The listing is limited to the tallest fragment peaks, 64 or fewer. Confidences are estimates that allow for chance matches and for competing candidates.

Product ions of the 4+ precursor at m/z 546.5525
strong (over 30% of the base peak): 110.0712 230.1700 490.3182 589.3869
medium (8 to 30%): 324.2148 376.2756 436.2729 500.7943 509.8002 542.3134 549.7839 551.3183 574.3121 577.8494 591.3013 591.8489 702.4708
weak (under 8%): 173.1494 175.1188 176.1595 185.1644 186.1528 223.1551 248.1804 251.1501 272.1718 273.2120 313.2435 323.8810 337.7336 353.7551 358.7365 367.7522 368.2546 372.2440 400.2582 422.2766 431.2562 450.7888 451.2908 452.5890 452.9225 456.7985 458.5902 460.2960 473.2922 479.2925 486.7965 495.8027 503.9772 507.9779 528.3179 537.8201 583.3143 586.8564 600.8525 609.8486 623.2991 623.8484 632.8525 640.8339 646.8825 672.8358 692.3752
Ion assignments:
y1: 376.2756
y2: 490.3182
y3: 589.3869
y4: 702.4708
b2^2: 337.7336
b5^2: 549.7839
b6^2: 623.2991
b7^2: 672.8358
y2-NH3: 473.2922
b3-H3PO4^2: 372.2440
b4-H3PO4^2: 436.2729
b5-H3PO4^2: 500.7943
b6-H3PO4^2: 574.3121
b7-H3PO4^2: 623.8484
b8-H3PO4^2: 692.3752
internal HL-CO: 223.1551
internal HL: 251.1501
imm H: 110.0712
intact tag: 230.1700
First choice: [+229.1629]-SK[+229.1629]S[+79.9663]QEM[+15.9949]VHLVNK[+229.1629]
Certainty: 75%
Could also be: [+229.1629]-S[+79.9663]K[+229.1629]SQEM[+15.9949]VHLVNK[+229.1629] [25%]
The doubt is over which residue is modified.
From protein: CD44 antigen (CD44, P16070) | Protein positions: 704-715 | Neutral mass: 2182.181 Da

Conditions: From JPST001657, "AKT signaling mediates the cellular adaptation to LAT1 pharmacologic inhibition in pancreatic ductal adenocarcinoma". The biological source of the sample is Homo sapiens. The study asks how pancreatic cancer cells adapt to pharmacologic inhibition of the amino acid transporter LAT1. MIA PaCa-2 cells were treated with the LAT1 inhibitor JPH203, and a second experiment combined it with the AKT inhibitor MK-2206. Each experiment is one TMT-multiplexed set: the phosphoproteomics set was enriched by IMAC and run as several fractions, and the combination set was run as two runs. Peptides were produced with trypsin as the protease. Source instrument: Q Exactive.